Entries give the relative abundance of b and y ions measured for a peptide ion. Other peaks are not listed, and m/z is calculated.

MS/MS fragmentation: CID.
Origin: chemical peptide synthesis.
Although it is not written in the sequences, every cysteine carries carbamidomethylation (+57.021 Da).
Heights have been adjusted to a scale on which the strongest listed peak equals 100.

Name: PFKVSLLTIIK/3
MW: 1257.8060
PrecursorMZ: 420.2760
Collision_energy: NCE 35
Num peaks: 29
130.602 9 y2(2+)
147.113 15 y1
187.144 7 y3(2+)
236.650 1 b4(2+)
237.668 5 y4(2+)
245.128 6 b2
260.197 17 y2
280.166 3 b5(2+)
294.210 10 y5(2+)
336.708 11 b6(2+)
350.752 3 y6(2+)
373.281 30 y3
393.250 26 b7(2+)
394.268 4 y7(2+)
443.773 6 b8(2+)
472.292 12 b4
474.329 100 y4
500.315 21 b9(2+)
507.850 19 y9(2+)
556.858 4 b10(2+)
559.324 6 b5
581.384 64 y10(2+)
587.413 61 y5
672.408 12 b6
700.497 7 y6
785.492 6 b7
787.529 6 y7
886.597 13 y8
999.624 6 b9

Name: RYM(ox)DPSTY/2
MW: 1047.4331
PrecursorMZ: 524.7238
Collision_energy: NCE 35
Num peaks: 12
182.081 37 y1
283.129 26 y2
320.172 2 b2
340.147 2 b5(2+)
370.161 2 y3
434.187 17 b7(2+)
467.207 27 b3
582.234 38 b4
679.287 4 b5
729.276 3 y6
766.319 38 b6
867.367 100 b7

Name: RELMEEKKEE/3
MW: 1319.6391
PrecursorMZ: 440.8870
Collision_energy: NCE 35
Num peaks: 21
148.060 13 y1
267.150 20 y4(2+)
277.103 4 y2
286.151 13 b2
331.671 55 y5(2+)
396.193 9 y6(2+)
399.235 80 b3
405.198 27 y3
458.731 4 b7(2+)
461.713 4 y7(2+)
518.255 9 y8(2+)
522.779 25 b8(2+)
530.276 60 b4
533.293 25 y4
582.776 4 y9(2+)
587.300 73 b9(2+)
659.318 100 b5
662.336 20 y5
788.361 20 b6
791.378 13 y6
916.456 5 b7

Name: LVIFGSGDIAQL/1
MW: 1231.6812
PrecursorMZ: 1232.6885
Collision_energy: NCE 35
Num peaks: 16
444.282 2 y4
473.312 2 b4
530.334 1 b5
559.309 7 y5
616.330 2 y6
617.366 2 b6
674.387 3 b7
703.362 4 y7
760.384 21 y8
789.414 37 b8
902.498 73 b9
907.452 40 y9
973.535 70 b10
1020.536 33 y10
1101.594 100 b11
1119.604 2 y11

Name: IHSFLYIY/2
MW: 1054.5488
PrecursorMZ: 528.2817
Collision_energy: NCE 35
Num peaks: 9
182.081 39 y1
295.165 18 y2
381.203 2 b6(2+)
437.745 37 b7(2+)
458.229 6 y3
485.251 1 b4
598.335 9 b5
761.398 37 b6
874.482 100 b7